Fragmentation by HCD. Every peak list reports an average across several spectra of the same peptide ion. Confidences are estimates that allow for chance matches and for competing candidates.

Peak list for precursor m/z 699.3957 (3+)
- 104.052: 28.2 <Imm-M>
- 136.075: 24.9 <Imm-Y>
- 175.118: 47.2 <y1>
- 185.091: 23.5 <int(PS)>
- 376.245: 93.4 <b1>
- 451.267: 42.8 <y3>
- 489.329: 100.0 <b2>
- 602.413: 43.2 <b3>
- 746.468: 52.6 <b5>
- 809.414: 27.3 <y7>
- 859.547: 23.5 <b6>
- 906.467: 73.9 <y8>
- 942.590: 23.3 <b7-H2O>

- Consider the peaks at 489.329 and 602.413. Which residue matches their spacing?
  With a residue mass of 113.084, leucine or isoleucine (L/I) matches the gap of 113.084.

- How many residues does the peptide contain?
  17 residues.

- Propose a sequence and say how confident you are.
  [iTRAQ8plex]-AIISGLTMVPSVGDIYR (confidence 0.99)